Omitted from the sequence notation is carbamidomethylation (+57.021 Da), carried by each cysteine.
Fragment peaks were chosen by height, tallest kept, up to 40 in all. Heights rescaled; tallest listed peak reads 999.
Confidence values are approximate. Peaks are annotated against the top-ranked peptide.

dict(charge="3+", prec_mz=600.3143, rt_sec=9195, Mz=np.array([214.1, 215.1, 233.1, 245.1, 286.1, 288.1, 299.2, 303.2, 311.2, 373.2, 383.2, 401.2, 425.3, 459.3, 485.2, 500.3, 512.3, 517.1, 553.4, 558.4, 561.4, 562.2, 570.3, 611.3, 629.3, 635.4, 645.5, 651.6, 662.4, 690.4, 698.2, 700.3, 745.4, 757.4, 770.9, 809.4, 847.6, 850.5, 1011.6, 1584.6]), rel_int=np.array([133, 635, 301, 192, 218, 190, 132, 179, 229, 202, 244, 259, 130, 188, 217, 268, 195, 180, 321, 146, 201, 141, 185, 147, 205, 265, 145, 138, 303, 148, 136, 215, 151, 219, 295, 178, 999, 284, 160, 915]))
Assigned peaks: {"y2": 288.1, "y3": 401.2, "y4": 500.3, "y7": 847.6, "y10²⁺": 635.4, "y12²⁺": 757.4, "y13": 1584.6, "y14²⁺": 850.5, "b2": 215.1, "b3": 286.1, "b6": 629.3, "b5-H2O": 512.3, "b6-H2O": 611.3, "a4": 373.2, "b4-H2O or y3-H2O": 383.2}
Call: VDADEVCYPLHVILR
Reliability: very high, 99%
Chemical formula: C80H127N21O24S; Theoretical neutral mass: 1797.9084 Da; Mass error: +7.1 ppm; Backbone bonds with an ion: 9 of 14; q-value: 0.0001; Neutral mass: 1797.921 Da; Order not fixed by the main ion series: D4-E5, C7-Y8, P9-H11, L14-R15

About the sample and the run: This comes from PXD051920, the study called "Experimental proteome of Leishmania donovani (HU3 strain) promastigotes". Organism(s): Leishmania donovani. Conditions of this sample: strain: HU3; material: promastigote cells; time: mid-logarithmic growth phase; medium: RPMI with 10% fetal bovine serum and hemin. The proteins underwent trypsin digestion. The spectra were recorded on LTQ Orbitrap Velos. Low-resolution MS/MS; allow 0.5 m/z on fragment masses.